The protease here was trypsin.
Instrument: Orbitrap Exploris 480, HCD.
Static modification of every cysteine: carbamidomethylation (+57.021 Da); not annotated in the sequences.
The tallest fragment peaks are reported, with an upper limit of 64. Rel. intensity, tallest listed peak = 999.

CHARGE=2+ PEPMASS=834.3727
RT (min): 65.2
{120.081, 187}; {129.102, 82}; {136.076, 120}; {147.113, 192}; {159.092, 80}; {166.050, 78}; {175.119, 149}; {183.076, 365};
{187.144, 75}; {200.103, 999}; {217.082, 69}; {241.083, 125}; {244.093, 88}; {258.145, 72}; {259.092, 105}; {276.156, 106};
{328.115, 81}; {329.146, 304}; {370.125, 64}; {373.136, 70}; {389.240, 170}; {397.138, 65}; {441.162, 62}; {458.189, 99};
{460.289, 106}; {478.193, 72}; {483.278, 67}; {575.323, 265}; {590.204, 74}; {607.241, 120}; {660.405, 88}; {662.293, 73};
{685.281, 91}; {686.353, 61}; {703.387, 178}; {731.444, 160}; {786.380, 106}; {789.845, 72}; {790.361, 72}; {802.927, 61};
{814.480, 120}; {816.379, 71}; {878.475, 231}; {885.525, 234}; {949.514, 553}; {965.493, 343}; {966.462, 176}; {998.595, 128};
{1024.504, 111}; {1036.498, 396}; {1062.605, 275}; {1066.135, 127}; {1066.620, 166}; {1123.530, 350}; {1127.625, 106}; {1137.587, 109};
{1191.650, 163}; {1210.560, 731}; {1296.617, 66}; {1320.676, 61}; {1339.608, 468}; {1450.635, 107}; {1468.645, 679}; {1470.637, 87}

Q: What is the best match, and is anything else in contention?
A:
1. AQEESSAMMQWLEK - 0.99

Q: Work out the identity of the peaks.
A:
129.102 y1-H2O+
147.113 y1+
159.092 W immonium
183.076 b2-NH3+
200.103 b2+
217.082 ES internal
241.083 EE-H2O internal
258.145 y2-H2O+
259.092 EE internal
276.156 y2+
329.146 b3+
389.240 y3+
441.162 b4-NH3+
458.189 b4+
575.323 y4+
685.281 b7-H2O+
686.353 y5-NH3+
789.845 y13-H2O++
1036.498 y8+
1123.530 y9+
1210.560 y10+
1339.608 y11+
1450.635 y12-H2O+
1468.645 y12+
Likely also present: FSNEEIAM(ox)ATVTALR (2+, m/z 834.92): y1+ 175.119, y4+ 460.289, b4+ 478.193, b5+ 607.241, y6+ 660.405, y7+ 731.444, y8+ 878.475, y9+ 949.514, y10+ 1062.605, y11+ 1191.650